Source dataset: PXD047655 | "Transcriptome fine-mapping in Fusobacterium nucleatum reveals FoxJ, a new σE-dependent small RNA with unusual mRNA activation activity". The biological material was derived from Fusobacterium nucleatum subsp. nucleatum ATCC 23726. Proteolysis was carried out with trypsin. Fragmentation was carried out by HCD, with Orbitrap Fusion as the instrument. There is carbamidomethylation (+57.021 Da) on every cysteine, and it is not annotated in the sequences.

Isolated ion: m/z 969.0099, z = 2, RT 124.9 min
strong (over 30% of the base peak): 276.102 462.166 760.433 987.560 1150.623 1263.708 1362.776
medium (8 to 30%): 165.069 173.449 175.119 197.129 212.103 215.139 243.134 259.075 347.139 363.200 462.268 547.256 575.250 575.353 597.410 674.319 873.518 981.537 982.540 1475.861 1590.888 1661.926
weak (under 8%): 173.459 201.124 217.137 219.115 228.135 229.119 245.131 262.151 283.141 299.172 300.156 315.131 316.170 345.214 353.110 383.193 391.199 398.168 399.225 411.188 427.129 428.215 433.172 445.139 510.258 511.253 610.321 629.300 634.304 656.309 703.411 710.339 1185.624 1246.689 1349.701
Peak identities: 175.119 y1, 201.124 VT internal, 212.103 b2-CH4SO, 228.135 NI internal, 229.119 DL internal, 259.075 b2-NH3, 262.151 y2, 276.102 b2, 283.141 b3-CH4SO, 299.172 IGQ internal, 300.156 ADL internal, 315.131 QAD internal, 347.139 b3, 363.200 y3, 391.199 LYN internal, 398.168 b4-CH4SO, 399.225 ADLV internal, 428.215 QADL internal, 445.139 b4-NH3, 462.166 b4, 462.268 y4, 511.253 b5-CH4SO, 547.256 a5, 575.250 b5, 575.353 y5, 610.321 b6-CH4SO, 656.309 b6-H2O, 674.319 b6, 703.411 y6, 760.433 y7, 873.518 y8, 987.560 y9, 1150.623 y10, 1246.689 y11-NH3, 1263.708 y11, 1362.776 y12, 1475.861 y13, 1590.888 y14, 1661.926 y15
Possible sequences:
1) M(ox)QADLVLYNIGQLVTSR (confidence 0.99)
Mods: oxidation on M1
Chemical formula: C84H141N23O27S
Calculated mass: 1936.0088 Da
Error: -1.8 ppm
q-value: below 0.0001
Order not fixed by the main ion series: M1-Q2